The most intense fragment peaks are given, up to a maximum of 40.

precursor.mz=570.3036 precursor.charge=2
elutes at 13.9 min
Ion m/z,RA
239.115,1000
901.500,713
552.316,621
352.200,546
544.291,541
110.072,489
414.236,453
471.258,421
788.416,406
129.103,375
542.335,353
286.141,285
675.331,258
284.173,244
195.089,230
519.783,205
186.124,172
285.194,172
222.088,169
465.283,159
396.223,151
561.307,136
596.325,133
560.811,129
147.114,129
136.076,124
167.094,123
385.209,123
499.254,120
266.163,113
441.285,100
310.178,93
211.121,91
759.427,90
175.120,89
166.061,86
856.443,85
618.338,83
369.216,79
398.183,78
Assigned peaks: 147.114 y1 +K, 284.173 y2 +H, 544.291 y4 +PY, 675.331 y5 +M, 788.416 y6 +I, 901.500 y7 +L, 519.783 y8++ +H, 239.115 b2 +TH, 352.200 b3 +L, 465.283 b4 +I, 596.325 b5 +M, 856.443 b7 +PY, 129.103 y1-H2O, 266.163 y2-H2O, 211.121 a2, 561.307 precursor-H2O++, 398.183 internal PYH, 110.072 H immonium, 136.076 Y immonium
Peptide candidates: {"THLIMPYHK": "probable, 90%"}
Modified residues: none
Calculated monoisotopic mass: 1138.5957 Da
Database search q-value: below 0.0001
Measured neutral mass: 1138.593 Da
Residues whose order the peaks leave open: P6-Y7

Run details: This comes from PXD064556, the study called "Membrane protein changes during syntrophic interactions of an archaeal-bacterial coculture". The study's record names Nitratidesulfovibrio vulgaris str. Hildenborough and Methanococcus maripaludis S2. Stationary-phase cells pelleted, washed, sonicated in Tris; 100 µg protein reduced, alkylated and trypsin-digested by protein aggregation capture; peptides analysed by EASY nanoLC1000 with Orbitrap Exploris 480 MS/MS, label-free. Sample conditions: material: whole cells; medium: CCMA medium, anaerobic, 37 °C; time: stationary phase. Digestion was done with trypsin. The measurements used Orbitrap Exploris 480 as the mass spectrometer and HCD for fragmentation.